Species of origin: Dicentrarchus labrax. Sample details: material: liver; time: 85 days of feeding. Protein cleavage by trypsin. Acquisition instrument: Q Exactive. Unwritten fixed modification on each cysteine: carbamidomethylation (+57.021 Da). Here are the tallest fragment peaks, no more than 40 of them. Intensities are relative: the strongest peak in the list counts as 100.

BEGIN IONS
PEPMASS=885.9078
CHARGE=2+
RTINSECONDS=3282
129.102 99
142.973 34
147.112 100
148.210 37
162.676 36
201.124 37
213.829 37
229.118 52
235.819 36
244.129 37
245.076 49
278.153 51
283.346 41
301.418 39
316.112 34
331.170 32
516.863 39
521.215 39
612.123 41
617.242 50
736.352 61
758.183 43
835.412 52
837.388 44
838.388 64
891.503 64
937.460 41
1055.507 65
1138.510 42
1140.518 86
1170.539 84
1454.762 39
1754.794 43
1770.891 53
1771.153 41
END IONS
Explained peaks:
- y1-H2O, 129.10
- y1, 147.11
- a2, 201.12
- b2, 229.12
- y2, 278.15
- y6, 736.35
- y9, 1055.51
- y10, 1170.54
Candidate peptides:
1) IDEDKDGYVTVEEMK | 0.99
Matched intensity: 31%
Bonds covered: 6 of 14
From protein: Calumenin b (calub, A0A8C4IGT2)
Position in protein: 80-94
Taxon: Dicentrarchus labrax
Observed mass: 1769.801 Da
Residues the ladder does not order: I1-D2, E3-K5, G7-V9, T10-E13